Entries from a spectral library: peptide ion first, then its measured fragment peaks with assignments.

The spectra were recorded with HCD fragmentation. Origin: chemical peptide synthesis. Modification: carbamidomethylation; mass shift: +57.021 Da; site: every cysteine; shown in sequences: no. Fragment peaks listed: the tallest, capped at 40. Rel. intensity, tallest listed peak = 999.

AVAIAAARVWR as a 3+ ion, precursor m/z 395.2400
(143.118, 999) = a2
(157.134, 702) = AI-CO internal
(507.304, 536) = y9++
(812.454, 454) = y7-NH3
(171.113, 301) = b2
(185.129, 301) = AI internal
(175.119, 294) = y1
(741.416, 238) = y6-NH3
(415.243, 232) = y7++
(471.785, 198) = y8++
(670.379, 176) = y5-NH3
(256.166, 120) = AIA internal
(460.266, 103) = y3
(769.447, 100)
(673.381, 89)
(115.087, 82) = AA-CO internal
(143.082, 67) = AA internal
(353.191, 64)
(129.103, 60)
(361.199, 59) = y2
(112.087, 59) = imm R-NH3
(599.344, 59) = y4-NH3
(829.480, 58) = y7
(554.340, 55)
(787.457, 55)
(344.172, 55) = y2-NH3
(211.120, 51)
(811.492, 51)
(627.371, 48)
(379.724, 48) = y6++
(242.150, 47) = b3
(282.156, 47)
(187.144, 43)
(120.081, 43)
(616.301, 42)
(158.093, 40) = y1-NH3
(370.217, 40) = AAAR internal
(698.410, 39)
(159.091, 39) = imm W
(452.260, 38)
Est. probability: 99%

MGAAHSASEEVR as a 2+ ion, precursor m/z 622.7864
(777.372, 999) = y7
(457.719, 517) = y8++
(914.430, 408) = y8
(274.187, 365) = y2
(260.105, 348) = b3
(690.340, 332) = y6
(613.781, 272) = precursor-H2O++
(557.266, 244) = y11++
(440.206, 242) = a5
(448.713, 237) = y8-H2O++
(468.201, 204) = b5
(110.071, 203) = imm H
(619.303, 156) = y5
(493.237, 151) = y9++
(189.069, 130) = b2
(175.119, 130) = y1
(971.386, 98) = b10
(528.755, 96) = y10++
(209.103, 90) = AH internal
(985.468, 85) = y9
(555.233, 85) = b6
(484.233, 75) = y9-H2O++
(1113.526, 63) = y11
(548.261, 56) = y11-H2O++
(225.098, 54) = HS internal
(403.229, 52) = y3
(423.179, 51)
(331.143, 48) = b4
(303.148, 47) = a4
(759.362, 45) = y7-H2O
(352.143, 39)
(896.415, 39) = y8-H2O
(626.269, 37) = b7
(519.752, 35) = y10-H2O++
(181.108, 32) = AH-CO internal
(475.720, 32)
(281.106, 32)
(532.269, 31) = y4
(1056.506, 31) = y10
(537.223, 31) = b6-H2O
Est. probability: 99%

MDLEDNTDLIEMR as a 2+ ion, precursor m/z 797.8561
(175.119, 999) = y1
(649.282, 528)
(247.073, 493) = b2
(201.122, 456)
(306.157, 448) = y2
(243.133, 413) = LE internal
(1106.515, 376) = y9
(449.233, 349)
(661.369, 346) = y5
(991.485, 316) = y8
(401.128, 294)
(859.425, 293) = y7-H2O
(372.178, 273)
(1235.557, 261) = y10
(110.071, 257)
(219.078, 255) = a2
(348.187, 251)
(129.102, 234)
(383.118, 210)
(949.440, 200)
(158.093, 189) = y1-NH3
(1062.535, 180)
(435.203, 179) = y3
(272.087, 176)
(877.444, 175) = y7
(215.139, 175) = LE-CO internal
(120.080, 165)
(171.076, 161)
(548.284, 160) = y4
(171.112, 157)
(300.157, 157)
(314.100, 157)
(578.280, 156)
(820.410, 148)
(468.211, 148)
(217.081, 147) = TD internal
(199.071, 141) = TD-H2O internal
(535.176, 139)
(181.060, 137)
(1200.828, 135)
Est. probability: 99%

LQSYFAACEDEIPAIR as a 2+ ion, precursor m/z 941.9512
(456.294, 999) = y4
(175.118, 796) = y1
(698.419, 650) = y6
(1173.560, 596) = y10
(1102.519, 589) = y9
(242.149, 551) = b2
(569.379, 550) = y5
(120.080, 462) = imm F
(1244.589, 429) = y11
(813.448, 427) = y7
(329.181, 421) = b3
(1391.659, 405) = y12
(136.075, 349) = imm Y
(439.268, 330) = y4-NH3
(347.577, 323)
(169.097, 304) = PA internal
(131.117, 282)
(1269.094, 264)
(1427.321, 263)
(311.170, 262) = b3-H2O
(952.738, 258)
(1179.755, 256)
(1445.993, 252)
(585.197, 247)
(1641.742, 243) = y14
(1186.286, 243)
(1033.207, 240)
(1295.425, 234)
(251.105, 232)
(110.071, 229)
(1648.432, 228)
(924.992, 227)
(263.794, 226)
(1012.807, 222)
(1275.724, 221)
(1749.234, 221)
(786.499, 218)
(972.067, 217)
(1099.081, 213)
(1031.786, 211)
Est. probability: 99%

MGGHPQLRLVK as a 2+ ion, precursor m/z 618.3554
(853.562, 999) = y7
(355.155, 494) = a4
(110.071, 354) = imm H
(725.466, 256)
(383.149, 215) = b4
(129.102, 156) = y1-H2O
(836.539, 122) = y7-NH3
(167.093, 121) = GH-CO internal
(196.090, 93)
(439.227, 90) = b8++
(224.114, 90)
(495.303, 88) = PQLR internal
(147.113, 64) = y1
(175.119, 64)
(252.109, 62) = GGH internal
(756.511, 59) = y6
(224.085, 54)
(195.087, 53) = GH internal
(552.835, 51) = y10++
(130.087, 50) = y1-NH3
(281.106, 50)
(707.460, 48) = PQLRLV internal
(427.287, 46) = y7++
(835.552, 45)
(478.281, 45)
(679.459, 43)
(628.451, 41) = y5
(481.768, 41)
(609.842, 40) = precursor-NH3++
(554.304, 39)
(226.118, 38) = PQ internal
(447.271, 36)
(591.362, 34)
(495.770, 33) = b9++
(585.800, 33)
(545.302, 30) = b10++
(1061.600, 29)
(136.076, 28)
(608.388, 27) = PQLRL internal
(1104.659, 27) = y10
Est. probability: 99%